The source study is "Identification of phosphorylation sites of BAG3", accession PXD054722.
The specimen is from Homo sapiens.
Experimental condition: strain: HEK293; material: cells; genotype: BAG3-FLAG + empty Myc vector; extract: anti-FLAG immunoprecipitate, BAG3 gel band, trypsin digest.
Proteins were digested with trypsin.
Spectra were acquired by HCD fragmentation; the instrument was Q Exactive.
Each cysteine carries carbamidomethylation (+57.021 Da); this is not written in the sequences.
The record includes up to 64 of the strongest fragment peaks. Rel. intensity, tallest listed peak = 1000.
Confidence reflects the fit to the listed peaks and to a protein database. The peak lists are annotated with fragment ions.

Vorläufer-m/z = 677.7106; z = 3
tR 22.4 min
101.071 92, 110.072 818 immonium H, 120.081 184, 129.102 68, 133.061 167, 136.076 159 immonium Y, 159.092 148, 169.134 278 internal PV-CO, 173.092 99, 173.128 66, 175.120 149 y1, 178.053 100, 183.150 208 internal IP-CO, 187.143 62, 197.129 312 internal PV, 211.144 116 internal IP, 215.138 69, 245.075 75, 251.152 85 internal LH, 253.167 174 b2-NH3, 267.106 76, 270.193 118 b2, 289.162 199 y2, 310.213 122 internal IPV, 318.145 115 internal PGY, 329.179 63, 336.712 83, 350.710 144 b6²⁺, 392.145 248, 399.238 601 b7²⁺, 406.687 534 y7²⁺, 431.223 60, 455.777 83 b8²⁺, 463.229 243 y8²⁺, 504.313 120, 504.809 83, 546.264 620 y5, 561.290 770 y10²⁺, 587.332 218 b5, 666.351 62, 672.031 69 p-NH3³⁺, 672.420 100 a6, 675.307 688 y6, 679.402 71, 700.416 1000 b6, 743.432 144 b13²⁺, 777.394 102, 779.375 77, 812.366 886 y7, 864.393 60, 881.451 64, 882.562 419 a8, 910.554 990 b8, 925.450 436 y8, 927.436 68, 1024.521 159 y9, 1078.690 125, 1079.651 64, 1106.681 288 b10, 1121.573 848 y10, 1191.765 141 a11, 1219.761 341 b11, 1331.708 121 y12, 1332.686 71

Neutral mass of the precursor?
M = (m/z − 1.00728) × 3 = 2030.110 Da.

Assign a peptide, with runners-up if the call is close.
1. LRPGYIPIPVLHEGAENR (99%)